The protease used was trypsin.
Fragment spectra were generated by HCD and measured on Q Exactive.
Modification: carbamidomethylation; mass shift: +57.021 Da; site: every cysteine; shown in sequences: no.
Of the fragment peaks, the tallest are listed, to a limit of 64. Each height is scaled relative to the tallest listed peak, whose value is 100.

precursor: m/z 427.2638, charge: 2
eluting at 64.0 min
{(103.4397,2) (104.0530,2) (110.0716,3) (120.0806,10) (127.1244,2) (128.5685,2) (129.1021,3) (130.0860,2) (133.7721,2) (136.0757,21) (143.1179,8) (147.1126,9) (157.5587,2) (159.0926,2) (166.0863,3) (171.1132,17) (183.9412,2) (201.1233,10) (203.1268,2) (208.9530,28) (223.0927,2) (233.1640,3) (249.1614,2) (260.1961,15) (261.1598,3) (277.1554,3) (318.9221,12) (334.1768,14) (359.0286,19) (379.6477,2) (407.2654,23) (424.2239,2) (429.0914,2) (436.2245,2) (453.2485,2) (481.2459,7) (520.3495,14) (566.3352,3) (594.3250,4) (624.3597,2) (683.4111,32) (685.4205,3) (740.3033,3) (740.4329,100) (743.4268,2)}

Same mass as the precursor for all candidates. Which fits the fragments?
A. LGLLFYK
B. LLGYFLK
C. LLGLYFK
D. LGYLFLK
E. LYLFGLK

Chosen: D (LGYLFLK). Matching b and y ions: 4 for A, 5 for B, 2 for C, 9 for D and 5 for E.

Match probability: 0.99
Interpreted peaks: 147.1126 [y1] | 260.1961 [y2] | 407.2654 [y3] | 520.3495 [y4] | 683.4111 [y5] | 740.4329 [y6] | 171.1132 [b2] | 334.1768 [b3] | 594.3250 [b5] | 129.1021 [y1-H2O] | 130.0860 [y1-NH3] | 143.1179 [a2] | 566.3352 [a5] | 233.1640 [internal LF-CO] | 249.1614 [internal YL-CO] | 261.1598 [internal LF] | 277.1554 [internal YL] | 424.2239 [internal YLF] | 481.2459 [internal GYLF] | 120.0806 [Imm-F] | 136.0757 [Imm-Y]